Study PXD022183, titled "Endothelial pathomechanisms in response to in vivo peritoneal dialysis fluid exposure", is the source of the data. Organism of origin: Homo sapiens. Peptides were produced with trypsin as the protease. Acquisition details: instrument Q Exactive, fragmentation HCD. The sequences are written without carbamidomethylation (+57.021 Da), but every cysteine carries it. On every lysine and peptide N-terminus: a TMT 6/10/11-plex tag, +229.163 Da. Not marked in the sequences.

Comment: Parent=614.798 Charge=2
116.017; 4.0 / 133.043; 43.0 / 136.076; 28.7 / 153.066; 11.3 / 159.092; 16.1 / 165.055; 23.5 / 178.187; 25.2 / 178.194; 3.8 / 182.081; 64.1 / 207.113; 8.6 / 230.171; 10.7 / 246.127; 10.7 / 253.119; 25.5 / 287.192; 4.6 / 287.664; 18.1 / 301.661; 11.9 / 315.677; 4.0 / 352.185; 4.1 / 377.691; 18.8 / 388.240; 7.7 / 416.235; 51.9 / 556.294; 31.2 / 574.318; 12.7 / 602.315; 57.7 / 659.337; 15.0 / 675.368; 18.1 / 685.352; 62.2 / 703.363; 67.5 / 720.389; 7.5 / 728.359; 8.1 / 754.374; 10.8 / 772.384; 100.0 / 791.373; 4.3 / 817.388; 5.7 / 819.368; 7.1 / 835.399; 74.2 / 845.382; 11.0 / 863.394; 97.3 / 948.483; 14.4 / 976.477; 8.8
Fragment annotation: C(cam) immonium = 133.04, Y immonium = 136.08, W immonium = 159.09, y1 = 182.08, cleaved tag = 230.17, y2 = 253.12, b1 = 287.19, a2 = 388.24, b2 = 416.24, a3 = 574.32, b3 = 602.32, a4 = 675.37, b4-H2O = 685.35, b4 = 703.36, a5 = 835.40, b5-H2O = 845.38, b5 = 863.39, a6 = 948.48, b6 = 976.48
Peptide call: GEWTCIAY (0.99)
Molecular formula: C53[13C]4H82N11[15N]O16S
Calculated mass: 1227.5797 Da
Bond coverage: 7 of 7
Protein match: Fibronectin (FN1, P02751)
Precursor neutral mass: 1227.581 Da
Specificity: one end was not made by the enzyme
Order not shown by the fragments: none